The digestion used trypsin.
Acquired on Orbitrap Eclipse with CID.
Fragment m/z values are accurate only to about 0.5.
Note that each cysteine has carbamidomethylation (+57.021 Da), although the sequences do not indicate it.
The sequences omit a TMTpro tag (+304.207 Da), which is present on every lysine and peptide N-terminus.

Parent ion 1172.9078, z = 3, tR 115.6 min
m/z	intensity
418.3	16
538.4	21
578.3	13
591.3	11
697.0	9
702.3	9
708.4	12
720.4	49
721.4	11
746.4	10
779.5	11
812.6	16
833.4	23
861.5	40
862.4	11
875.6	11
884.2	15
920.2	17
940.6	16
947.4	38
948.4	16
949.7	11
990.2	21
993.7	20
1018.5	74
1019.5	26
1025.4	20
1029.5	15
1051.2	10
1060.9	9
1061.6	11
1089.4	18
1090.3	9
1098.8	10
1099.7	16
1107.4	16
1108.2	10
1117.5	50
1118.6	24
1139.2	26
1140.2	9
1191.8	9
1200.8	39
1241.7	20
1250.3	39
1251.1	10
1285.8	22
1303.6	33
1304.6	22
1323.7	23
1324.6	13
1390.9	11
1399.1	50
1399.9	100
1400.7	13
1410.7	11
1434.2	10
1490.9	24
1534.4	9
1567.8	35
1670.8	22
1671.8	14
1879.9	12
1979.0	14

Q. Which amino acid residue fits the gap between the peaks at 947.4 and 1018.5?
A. They sit 71.1 apart, and that matches alanine (A) (residue mass 71.0).

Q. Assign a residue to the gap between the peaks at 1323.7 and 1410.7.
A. Gap 87.0: serine (S), residue mass 87.0.

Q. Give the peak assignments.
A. 591.3: y5 | 720.4: y6 +E | 833.4: y7 +I | 947.4: y8 +N | 1018.5: y9 +A | 1117.5: y10 +V | 1303.6: y11 +W | 418.3: b1 +I | 578.3: b2 +C | 746.4: b4 +PA | 861.5: b5 +D | 1029.5: b7 +PA | 1323.7: b9 +FF | 1410.7: b10 +S | 779.5: b11++ +F | 1670.8: b12 +I | 993.7: b15++ +NNS | 1051.2: b16++ +D | 1107.4: b17++ +L | 1200.8: b18++ +W | 1250.3: b19++ +V | 1285.8: b20++ +A | 1399.1: b22++ +NI | 702.3: y6-H2O | 721.4: y6 isotope | 862.4: b5 isotope | 948.4: y8 isotope | 1019.5: y9 isotope | 1118.6: y10 isotope | 1304.6: y11 isotope | 1324.6: b9 isotope

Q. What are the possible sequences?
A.
1. ICPADPAFFSFINNSDLWVANIETGEER [99%]

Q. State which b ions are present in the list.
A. b1, b2, b4, b5, b7, b9, b10, b11, b12, b15, b16, b17, b18, b19, b20 and b22.

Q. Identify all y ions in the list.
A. y5, y6, y7, y8, y9, y10 and y11.

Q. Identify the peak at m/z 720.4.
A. m/z 720.4 is y6: the last 6 residues (ETGEER), charge 1+.

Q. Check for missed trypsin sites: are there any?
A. None present.